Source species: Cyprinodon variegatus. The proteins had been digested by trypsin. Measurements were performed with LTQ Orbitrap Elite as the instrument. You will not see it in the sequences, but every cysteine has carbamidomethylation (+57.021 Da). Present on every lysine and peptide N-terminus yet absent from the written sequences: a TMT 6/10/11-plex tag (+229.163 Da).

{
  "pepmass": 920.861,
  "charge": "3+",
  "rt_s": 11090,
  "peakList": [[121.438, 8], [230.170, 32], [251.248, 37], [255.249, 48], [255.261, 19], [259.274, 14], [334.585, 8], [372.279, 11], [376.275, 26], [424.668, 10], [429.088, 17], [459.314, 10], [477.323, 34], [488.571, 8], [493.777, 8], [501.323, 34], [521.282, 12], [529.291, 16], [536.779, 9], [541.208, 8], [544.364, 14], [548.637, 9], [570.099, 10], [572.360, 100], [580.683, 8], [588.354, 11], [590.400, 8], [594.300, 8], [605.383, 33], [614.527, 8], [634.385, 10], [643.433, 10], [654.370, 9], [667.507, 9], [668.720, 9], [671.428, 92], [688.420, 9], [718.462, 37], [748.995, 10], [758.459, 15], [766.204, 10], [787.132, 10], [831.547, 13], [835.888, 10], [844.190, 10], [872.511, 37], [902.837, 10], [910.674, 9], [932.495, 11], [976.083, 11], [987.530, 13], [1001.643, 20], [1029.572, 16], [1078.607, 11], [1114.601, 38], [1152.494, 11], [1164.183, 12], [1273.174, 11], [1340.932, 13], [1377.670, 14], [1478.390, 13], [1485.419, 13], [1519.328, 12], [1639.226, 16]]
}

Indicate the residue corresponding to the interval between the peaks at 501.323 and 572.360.
Difference 71.037, in line with alanine (A) (residue mass 71.037).

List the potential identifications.
* GLTAVSNNAGVDNFGLGLLLQTK (confidence 99%)

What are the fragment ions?
b4+ 572.360
b5+ 671.428
b10+ 1114.601
b7+ 872.511
y4+ 718.462
y2+ 477.323
b3+ 501.323
y3+ 605.383
intact tag 230.170
y1+ 376.275
y7+ 1001.643
b6+ 758.459
a4+ 544.364
y5+ 831.547
y3-NH3+ 588.354
a2+ 372.279
y2-H2O+ 459.314
a5+ 643.433

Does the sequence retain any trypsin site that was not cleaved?
None present.

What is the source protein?
Succinyl-CoA:3-ketoacid-coenzyme A transferase (A0A3Q2CU35), residues 93 to 115 (shared; other genes: 1).

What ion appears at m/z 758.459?
The identity of the m/z 758.459 peak is b6+: the first 6 residues (GLTAVS), charge 1+.